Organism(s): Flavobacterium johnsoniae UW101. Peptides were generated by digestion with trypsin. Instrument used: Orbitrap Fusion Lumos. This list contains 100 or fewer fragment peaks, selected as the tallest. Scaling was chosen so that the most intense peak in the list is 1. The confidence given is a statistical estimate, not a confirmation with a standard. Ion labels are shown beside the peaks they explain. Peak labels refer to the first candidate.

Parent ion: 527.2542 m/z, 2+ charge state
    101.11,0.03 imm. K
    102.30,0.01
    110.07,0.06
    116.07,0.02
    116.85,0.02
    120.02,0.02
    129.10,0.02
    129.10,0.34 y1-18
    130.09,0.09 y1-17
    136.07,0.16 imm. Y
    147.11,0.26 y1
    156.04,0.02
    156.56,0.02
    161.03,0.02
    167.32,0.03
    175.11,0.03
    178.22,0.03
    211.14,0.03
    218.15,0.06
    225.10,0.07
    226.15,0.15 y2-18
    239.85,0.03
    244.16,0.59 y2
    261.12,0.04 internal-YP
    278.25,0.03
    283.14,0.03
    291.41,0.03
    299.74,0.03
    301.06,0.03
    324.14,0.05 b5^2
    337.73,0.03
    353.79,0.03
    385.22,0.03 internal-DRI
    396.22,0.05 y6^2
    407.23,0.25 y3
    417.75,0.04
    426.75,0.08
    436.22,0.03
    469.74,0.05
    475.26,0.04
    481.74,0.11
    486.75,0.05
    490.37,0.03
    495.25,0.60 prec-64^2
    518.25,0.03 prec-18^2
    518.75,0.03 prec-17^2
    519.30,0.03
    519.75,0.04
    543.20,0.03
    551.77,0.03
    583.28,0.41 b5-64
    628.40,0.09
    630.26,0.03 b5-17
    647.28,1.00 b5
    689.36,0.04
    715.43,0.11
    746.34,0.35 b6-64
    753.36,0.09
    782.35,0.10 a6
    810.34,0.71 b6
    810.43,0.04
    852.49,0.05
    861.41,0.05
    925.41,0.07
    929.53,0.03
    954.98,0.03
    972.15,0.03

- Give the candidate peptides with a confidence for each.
  1. M[Oxidation]DRIDYPK (95%)

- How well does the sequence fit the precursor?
  We calculate m/z 527.2553, so the error is -2.1 ppm.

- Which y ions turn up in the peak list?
  y1, y2, y3 and y6.

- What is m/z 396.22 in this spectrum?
  That peak, m/z 396.22, is y6^2: the last 6 residues (RIDYPK), charge 2+.